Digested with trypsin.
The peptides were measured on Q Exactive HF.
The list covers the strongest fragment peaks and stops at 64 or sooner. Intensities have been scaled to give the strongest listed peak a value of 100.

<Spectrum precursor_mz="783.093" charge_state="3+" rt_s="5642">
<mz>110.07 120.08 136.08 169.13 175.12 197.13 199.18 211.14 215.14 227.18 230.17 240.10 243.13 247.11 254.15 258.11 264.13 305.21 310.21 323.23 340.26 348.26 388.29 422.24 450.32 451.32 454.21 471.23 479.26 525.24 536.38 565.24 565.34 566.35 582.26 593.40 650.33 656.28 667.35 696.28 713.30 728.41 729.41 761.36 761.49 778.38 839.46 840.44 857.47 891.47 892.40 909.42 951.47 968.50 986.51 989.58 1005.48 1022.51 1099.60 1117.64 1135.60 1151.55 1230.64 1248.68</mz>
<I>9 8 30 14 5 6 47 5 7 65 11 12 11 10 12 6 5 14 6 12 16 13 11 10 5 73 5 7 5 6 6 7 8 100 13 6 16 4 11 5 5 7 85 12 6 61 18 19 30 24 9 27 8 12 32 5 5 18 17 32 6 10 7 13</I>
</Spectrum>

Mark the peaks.
m/z 566.35: y2
m/z 729.41: y3
m/z 451.32: y1
m/z 227.18: b2
m/z 199.18: a2
m/z 1117.64: b12
m/z 986.51: y5
m/z 136.08: imm. Y
m/z 857.47: y4
m/z 840.44: y4-NH3
m/z 839.46: y4-H2O
m/z 1099.60: y6
m/z 340.26: b3
m/z 305.21: intact tag
m/z 169.13: internal PV-CO
m/z 1248.68: b13
m/z 968.50: y5-H2O
m/z 240.10: internal EQ-H2O
m/z 254.15: internal PVG
m/z 243.13: internal LE
m/z 422.24: internal PVGPA
m/z 1230.64: y7
m/z 215.14: internal LE-CO
m/z 536.38: b5
m/z 593.40: b6
m/z 761.49: b8
m/z 197.13: internal PV
m/z 525.24: internal PAGGNQ
m/z 258.11: internal EQ
m/z 310.21: internal LPV
m/z 989.58: b11
m/z 479.26: internal PVGPAG
m/z 211.14: internal LP

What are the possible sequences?
LILPVGPAGGNQMLEQYDK[+304.2071] 99%

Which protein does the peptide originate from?
Protein-L-isoaspartate(D-aspartate) O-methyltransferase (Pcmt1, P22062), residues 179 to 197.